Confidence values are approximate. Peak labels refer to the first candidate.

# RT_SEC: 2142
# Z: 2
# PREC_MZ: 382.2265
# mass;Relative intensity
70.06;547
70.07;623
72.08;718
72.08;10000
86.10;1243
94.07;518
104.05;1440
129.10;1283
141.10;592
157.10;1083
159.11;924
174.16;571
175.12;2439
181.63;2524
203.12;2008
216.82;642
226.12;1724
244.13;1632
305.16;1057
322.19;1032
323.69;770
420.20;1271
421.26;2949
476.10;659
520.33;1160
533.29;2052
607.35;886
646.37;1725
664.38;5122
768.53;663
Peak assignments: 175.12 [y1 +R]; 322.19 [y2 +F]; 421.26 [y3 +V]; 520.33 [y4 +V]; 607.35 [y5 +S]; 664.38 [y6 +G]; 157.10 [b2 +VG]; 244.13 [b3 +S]; 305.16 [y2-NH3]; 646.37 [y6-H2O]; 226.12 [b3-H2O]; 129.10 [a2]; 72.08 [imm. V]
Interpretation: VGSVVFR (very strong, 99%)
Modifications: none
Share of listed intensity explained: 64%
Backbone bonds with an ion: 6 of 6
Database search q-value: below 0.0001
Measured neutral mass: 762.438 Da

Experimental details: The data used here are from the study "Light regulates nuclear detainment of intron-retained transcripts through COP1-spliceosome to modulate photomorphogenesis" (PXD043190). In terms of species, the sample is from Arabidopsis thaliana. The sample: genotype: DCS1 overexpression (YFP tag); treatment: immunoprecipitation bait DCS1 (YFP tag). The peptides come from proteins digested with trypsin. The mass spectrometer used was Orbitrap Fusion, with HCD as the fragmentation method.